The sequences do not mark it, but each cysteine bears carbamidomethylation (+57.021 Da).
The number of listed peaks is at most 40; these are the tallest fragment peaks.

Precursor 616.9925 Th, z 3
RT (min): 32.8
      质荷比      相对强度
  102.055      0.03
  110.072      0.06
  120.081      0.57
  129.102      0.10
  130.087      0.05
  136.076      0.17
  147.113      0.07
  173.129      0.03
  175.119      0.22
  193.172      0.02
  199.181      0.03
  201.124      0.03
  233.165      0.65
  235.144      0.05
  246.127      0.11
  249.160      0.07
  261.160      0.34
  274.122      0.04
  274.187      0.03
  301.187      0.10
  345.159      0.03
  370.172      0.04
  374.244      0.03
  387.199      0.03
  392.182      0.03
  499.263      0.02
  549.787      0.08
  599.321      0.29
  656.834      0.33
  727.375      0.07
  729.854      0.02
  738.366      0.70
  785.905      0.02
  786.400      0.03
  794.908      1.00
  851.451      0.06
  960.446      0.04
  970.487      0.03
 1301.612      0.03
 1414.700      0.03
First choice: LM[+15.9949]IYDVSKRPSGVPDR
Match probability: 60%
Could also be: none
Observed mass: 1847.956 Da
What each peak is: imm Y = 136.08, y1 = 175.12, y3-NH3 = 370.17, y3 = 387.20, y7 = 727.38, y14-H2O²⁺ = 785.91, y14-NH3²⁺ = 786.40

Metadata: organism=Homo sapiens. Sample details: material: blood plasma; clinical group: obesity; extract: undepleted plasma digest. The proteins underwent trypsin digestion. Dissociation method: HCD.